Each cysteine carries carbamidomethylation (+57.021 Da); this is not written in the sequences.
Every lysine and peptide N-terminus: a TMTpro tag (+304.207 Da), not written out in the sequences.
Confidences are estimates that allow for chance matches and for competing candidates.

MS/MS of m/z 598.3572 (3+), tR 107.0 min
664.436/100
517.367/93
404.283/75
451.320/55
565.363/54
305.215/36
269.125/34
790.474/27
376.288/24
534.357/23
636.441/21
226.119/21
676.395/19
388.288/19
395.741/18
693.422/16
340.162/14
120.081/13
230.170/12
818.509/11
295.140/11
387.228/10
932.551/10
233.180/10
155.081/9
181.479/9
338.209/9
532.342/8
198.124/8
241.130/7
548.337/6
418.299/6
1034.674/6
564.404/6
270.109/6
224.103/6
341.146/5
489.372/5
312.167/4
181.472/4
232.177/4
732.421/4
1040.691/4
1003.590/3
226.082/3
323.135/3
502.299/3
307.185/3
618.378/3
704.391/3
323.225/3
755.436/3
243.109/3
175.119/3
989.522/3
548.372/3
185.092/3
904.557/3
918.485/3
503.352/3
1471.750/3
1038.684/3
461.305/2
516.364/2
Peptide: VLFPGNAPQNK
Estimated probability: 0.99
Other possibilities: none found
PTMs: only the fixed ones | Formula: C70[13C]14H135N17[15N]4O21 | Explained intensity: 76%
Fragment matches:
664.436,b3
517.367,b2
404.283,b1
451.320,y1
565.363,y2
305.215,intact tag
269.125,int(PGN)
790.474,y4
376.288,a1
636.441,a3
226.119,int(PQ)
676.395,y3-NH3
395.741,y4²⁺
693.422,y3
340.162,int(PQN)
120.081,imm F
818.509,b5
387.228,y4-NH3²⁺
932.551,b6
155.081,int(PG)
198.124,int(PQ-CO)
548.337,y2-NH3
489.372,a2
1003.590,b7
243.109,int(QN)
904.557,a6

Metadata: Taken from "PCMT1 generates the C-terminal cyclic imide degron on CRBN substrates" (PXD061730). The study covers Homo sapiens and Mus musculus. Experimental condition: run type: fraction series; material: hippocampus; tmt channels: wild type and Crbn knockout mice (4 each); fraction: 7. Peptides were produced with trypsin as the protease. Spectra from Orbitrap Eclipse, fragmentation method HCD.